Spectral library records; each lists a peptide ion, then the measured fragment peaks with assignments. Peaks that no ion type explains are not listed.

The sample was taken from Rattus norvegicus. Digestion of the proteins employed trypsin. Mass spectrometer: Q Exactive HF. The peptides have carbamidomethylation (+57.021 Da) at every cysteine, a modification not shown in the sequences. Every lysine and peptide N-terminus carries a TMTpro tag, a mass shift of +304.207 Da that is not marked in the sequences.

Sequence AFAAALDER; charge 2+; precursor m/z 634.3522
112.087 2 R-17 immonium
158.092 4 y1-17
175.119 29 y1
286.150 4 y2-18
287.135 5 y2-17
290.150 2 int(FAA)
304.161 100 y2
305.214 6 cleaved tag
348.256 5 a1
376.251 14 b1
402.162 4 y3-17
419.188 2 y3
495.325 2 a2
523.320 9 b2
594.357 14 b3
603.310 2 y5
665.394 18 b4
674.347 4 y6
736.431 20 b5
745.384 4 y7
849.515 5 b6
892.451 11 y8
964.542 25 b7
1267.696 91 precursor
Confidence in the match: high

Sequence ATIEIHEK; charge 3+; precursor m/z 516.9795
110.071 98 H immonium
187.144 2 int(TI-28)
215.139 3 int(TI)
223.155 2 int(IH-28)
239.113 3 int(HE-28)
243.134 2 int(IE)
249.098 3 int(HE-18)
251.150 6 int(IH)
267.109 6 int(HE)
305.214 10 cleaved tag
348.257 3 a1
376.251 13 b1
380.192 3 int(EIH)
415.755 4 y4^2
451.320 36 y1
459.289 5 b2-18
477.299 30 b2
562.352 8 y2-18
562.388 5 a3
572.373 5 b3-18
580.362 55 y2
590.383 29 b3
691.431 11 a4
717.421 78 y3
719.426 100 b4
804.516 7 a5
830.505 8 y4
832.509 35 b5
959.546 4 y5
969.568 7 b6
Confidence in the match: high

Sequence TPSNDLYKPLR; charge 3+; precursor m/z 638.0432
136.076 3 Y immonium
175.119 11 y1
305.214 9 cleaved tag
368.229 6 y3-17
378.267 4 a1
385.256 11 y3
406.262 23 b1
414.162 5 int(PSND)
817.557 4 y4
819.416 22 b5
932.499 4 b6
980.621 7 y5
1093.705 31 y6
1095.564 3 b7
1208.732 4 y7
1322.779 4 y8
1409.808 5 y9
1488.840 3 y10-18
1506.859 76 y10
1527.866 11 b8
1912.114 100 precursor
Confidence in the match: high

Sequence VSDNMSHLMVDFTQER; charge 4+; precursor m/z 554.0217
110.071 100 H immonium
120.081 84 F immonium
158.092 8 y1-17
175.119 26 y1
197.103 4 int(SH-28)
223.155 5 int(HL-28)
225.098 9 int(SH)
230.113 4 int(TQ)
251.150 6 int(HL)
287.135 4 y2-17
304.161 10 y2
305.214 8 cleaved tag
415.193 11 y3-17
432.220 24 y3
515.258 7 y4-18
533.268 34 y4
606.341 7 b3
662.325 5 y5-18
680.336 26 y5
720.385 6 b4
795.362 18 y6
851.424 10 b5
894.430 7 y7
920.446 9 b6-18
921.433 9 b6-17
938.456 24 b6
1007.460 5 y8-18
1025.471 13 y8
1047.520 28 a7
1058.492 9 b7-17
1075.515 29 b7
1138.556 9 y9
1160.604 8 a8
1171.573 5 b8-17
1188.600 16 b8
1319.639 4 b9
Confidence in the match: high